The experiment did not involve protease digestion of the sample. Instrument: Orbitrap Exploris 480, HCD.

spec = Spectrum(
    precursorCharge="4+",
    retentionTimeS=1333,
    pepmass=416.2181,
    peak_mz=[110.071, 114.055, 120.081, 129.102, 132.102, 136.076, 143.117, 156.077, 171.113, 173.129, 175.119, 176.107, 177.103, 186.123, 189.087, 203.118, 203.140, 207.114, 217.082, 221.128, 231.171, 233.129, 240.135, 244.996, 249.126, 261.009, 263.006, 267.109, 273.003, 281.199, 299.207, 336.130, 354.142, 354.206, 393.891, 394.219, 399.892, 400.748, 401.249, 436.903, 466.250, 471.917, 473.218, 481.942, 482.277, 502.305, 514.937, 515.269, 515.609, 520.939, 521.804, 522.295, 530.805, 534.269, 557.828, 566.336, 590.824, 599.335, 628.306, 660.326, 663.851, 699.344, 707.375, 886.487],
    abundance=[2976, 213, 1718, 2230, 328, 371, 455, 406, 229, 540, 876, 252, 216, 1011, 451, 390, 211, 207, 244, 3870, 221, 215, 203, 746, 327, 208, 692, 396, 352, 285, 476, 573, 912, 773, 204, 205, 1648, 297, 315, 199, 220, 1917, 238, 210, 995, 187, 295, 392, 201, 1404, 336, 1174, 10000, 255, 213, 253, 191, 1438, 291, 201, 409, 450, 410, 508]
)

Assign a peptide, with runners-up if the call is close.
- TFSEHPYNNLRKR (99%)

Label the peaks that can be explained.
m/z 530.805: y8++
m/z 221.128: a2
m/z 110.071: imm(H)
m/z 471.917: y11+++
m/z 120.081: imm(F)
m/z 399.892: y9+++
m/z 599.335: y9++
m/z 520.939: y12+++
m/z 522.295: y8-NH3++
m/z 482.277: y7++
m/z 354.142: internal-SEH
m/z 175.119: y1
m/z 354.206: y8+++
m/z 336.130: internal-SEH-H2O
m/z 189.087: internal-SE-CO
m/z 707.375: y11++
m/z 663.851: y10++
m/z 267.109: internal-EH
m/z 136.076: imm(Y)
m/z 249.126: b2
m/z 400.748: y6++
m/z 217.082: internal-SE
m/z 590.824: y9-NH3++

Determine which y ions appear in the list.
y1, y6, y7, y8, y9, y10, y11 and y12.

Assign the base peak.
The signal at m/z 530.805 is annotated y8++: the last 8 residues (PYNNLRKR), charge 2+.

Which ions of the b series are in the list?
b2.

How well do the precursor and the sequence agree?
Theory gives m/z 416.2181; the error is then -0.1 ppm.